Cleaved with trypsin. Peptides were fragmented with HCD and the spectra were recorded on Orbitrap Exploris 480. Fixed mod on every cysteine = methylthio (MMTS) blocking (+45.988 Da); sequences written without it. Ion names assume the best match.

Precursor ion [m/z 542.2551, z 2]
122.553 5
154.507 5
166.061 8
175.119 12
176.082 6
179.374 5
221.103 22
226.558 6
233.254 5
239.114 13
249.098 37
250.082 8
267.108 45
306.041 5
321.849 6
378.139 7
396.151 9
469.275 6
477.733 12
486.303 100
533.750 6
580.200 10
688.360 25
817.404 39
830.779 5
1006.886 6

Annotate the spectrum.
175.119  y1 +R
486.303  y4 +PTL
688.360  y6 +SD
817.404  y7 +E
477.733  y8²⁺ +H
267.108  b2 +EH
396.151  b3 +E
469.275  y4-NH3
249.098  b2-H2O
378.139  b3-H2O
580.200  b5-H2O
239.114  a2

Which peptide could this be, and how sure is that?
EHESDPTLR
Reliability: secure

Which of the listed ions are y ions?
y1, y4, y6, y7 and y8.

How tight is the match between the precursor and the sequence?
From the calculated m/z, 542.2569, an error of -3.3 ppm follows.

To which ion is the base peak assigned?
The ion y4 gives the peak at m/z 486.303; it corresponds to the last 4 residues (PTLR), charge 1+.

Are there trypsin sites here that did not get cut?
No missed sites.